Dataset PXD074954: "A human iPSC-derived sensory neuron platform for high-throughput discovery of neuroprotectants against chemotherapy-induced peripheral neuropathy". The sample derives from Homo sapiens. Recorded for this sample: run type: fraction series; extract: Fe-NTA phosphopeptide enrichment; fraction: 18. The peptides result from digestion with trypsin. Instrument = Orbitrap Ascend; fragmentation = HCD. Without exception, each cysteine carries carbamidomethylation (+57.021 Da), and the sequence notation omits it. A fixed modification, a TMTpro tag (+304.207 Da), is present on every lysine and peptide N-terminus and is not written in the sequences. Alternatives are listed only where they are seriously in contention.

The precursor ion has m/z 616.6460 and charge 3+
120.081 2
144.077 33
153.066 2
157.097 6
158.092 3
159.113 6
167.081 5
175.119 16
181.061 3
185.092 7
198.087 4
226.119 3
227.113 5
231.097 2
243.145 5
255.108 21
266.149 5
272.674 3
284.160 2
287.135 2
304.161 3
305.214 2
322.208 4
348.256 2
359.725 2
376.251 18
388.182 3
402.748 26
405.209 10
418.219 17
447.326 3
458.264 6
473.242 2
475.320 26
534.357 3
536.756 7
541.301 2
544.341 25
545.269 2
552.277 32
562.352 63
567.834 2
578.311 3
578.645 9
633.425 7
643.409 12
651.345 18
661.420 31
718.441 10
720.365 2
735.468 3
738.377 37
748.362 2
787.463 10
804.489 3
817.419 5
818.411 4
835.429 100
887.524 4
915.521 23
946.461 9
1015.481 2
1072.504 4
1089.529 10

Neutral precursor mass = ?
M = (m/z − 1.00728) × 3 = 1846.916 Da.

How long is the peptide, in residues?
14 residues long.

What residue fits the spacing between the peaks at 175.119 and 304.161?
The difference is 129.042, which corresponds to glutamate (E), residue mass 129.043.

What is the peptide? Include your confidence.
AVSVGS[+79.9663]QPSVFTER, probability 99%

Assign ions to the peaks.
120.081 imm F | 157.097 internal-VG | 158.092 y1-NH3 | 167.081 internal-PS-H2O | 175.119 y1 | 185.092 internal-PS | 226.119 internal-QP | 231.097 internal-TE | 266.149 internal-PSV-H2O | 284.160 internal-PSV | 287.135 y2-NH3 | 304.161 y2 | 305.214 intact tag | 348.256 a1 | 376.251 b1 | 388.182 y3-NH3 | 405.209 y3 | 418.219 y7^2 | 447.326 a2 | 473.242 y8-H2O^2 | 475.320 b2 | 534.357 a3 | 544.341 b3-H2O | 545.269 y10-H3PO4^2 | 552.277 y4 | 562.352 b3 | 633.425 a4 | 643.409 b4-H2O | 651.345 y5 | 661.420 b4 | 718.441 b5 | 720.365 y6-H2O | 738.377 y6 | 787.463 b6-H3PO4 | 817.419 y7-H2O | 835.429 y7 | 915.521 b7-H3PO4 | 946.461 y8-NH3 | 1089.529 y10-H3PO4

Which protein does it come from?
Tyrosine-protein phosphatase non-receptor type 21 (PTPN21, Q16825), residues 668 to 681.

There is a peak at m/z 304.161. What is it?
The m/z 304.161 peak is y2, meaning the last 2 residues (ER), charge 1+.

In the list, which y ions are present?
y1, y2, y3, y4, y5, y6 and y7.